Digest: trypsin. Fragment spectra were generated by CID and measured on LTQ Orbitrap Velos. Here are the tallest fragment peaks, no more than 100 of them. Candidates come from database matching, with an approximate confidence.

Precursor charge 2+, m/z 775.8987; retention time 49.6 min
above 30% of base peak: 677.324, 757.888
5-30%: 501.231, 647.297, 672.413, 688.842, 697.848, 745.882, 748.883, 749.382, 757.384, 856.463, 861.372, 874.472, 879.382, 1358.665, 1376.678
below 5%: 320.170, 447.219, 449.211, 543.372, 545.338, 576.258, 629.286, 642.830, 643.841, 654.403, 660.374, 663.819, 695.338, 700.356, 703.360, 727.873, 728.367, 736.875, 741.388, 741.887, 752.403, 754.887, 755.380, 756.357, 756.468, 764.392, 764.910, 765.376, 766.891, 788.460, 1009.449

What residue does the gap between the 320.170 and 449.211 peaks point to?
Observed 129.041, residue mass 129.043, matched to glutamate (E).

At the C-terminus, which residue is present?
Arginine, R.

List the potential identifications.
YRELDSDEVLRR
Est. probability: 99%

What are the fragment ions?
320.170 is b2 | 449.211 is b3 | 543.372 is y4 | 654.403 is y5-H2O | 672.413 is y5 | 677.324 is b5 | 688.842 is b11++ | 766.891 is p-H2O++ | 856.463 is y7-H2O | 861.372 is b7-H2O | 874.472 is y7 | 879.382 is b7 | 1358.665 is b11-H2O | 1376.678 is b11

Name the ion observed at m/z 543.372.
m/z 543.372 is y4: the last 4 residues (VLRR), charge 1+.

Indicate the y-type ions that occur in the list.
y4, y5 and y7.

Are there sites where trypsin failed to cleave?
2 missed, following R2 and R11.

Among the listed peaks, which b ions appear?
b2, b3, b5, b7 and b11.